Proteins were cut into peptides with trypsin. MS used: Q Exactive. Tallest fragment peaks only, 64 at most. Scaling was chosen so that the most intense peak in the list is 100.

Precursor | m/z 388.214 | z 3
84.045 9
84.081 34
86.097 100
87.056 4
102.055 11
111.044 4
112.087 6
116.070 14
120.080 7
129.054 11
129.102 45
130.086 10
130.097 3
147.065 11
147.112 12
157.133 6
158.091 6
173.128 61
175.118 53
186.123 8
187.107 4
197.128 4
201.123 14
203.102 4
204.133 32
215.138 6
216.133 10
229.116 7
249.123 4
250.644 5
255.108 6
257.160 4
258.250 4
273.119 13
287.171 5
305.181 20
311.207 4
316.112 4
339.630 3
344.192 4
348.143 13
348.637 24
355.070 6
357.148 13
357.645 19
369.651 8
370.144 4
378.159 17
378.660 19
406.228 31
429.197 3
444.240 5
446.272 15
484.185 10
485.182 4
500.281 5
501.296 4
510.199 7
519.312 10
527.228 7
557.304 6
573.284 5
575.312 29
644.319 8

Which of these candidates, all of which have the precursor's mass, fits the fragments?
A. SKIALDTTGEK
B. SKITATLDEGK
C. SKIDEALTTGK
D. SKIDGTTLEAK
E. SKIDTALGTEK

Candidate C: SKIDEALTTGK.

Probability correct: 99%
Labelled peaks: 84.045 -> E-H2O immonium, 84.081 -> K-NH3 immonium, 86.097 -> L/I immonium, 102.055 -> E immonium, 129.102 -> y_1-H2O+, 130.086 -> y_1-NH3+, 147.112 -> y_1+, 186.123 -> y_2-H2O+, 187.107 -> y_2-NH3+, 204.133 -> y_2+, 216.133 -> b_2+, 287.171 -> y_3-H2O+, 305.181 -> y_3+, 311.207 -> b_3-H2O+, 316.112 -> internal-DEA, 406.228 -> y_4+, 429.197 -> internal-IDEA, 444.240 -> b_4+, 501.296 -> y_5-H2O+, 519.312 -> y_5+, 573.284 -> b_5+, 644.319 -> b_6+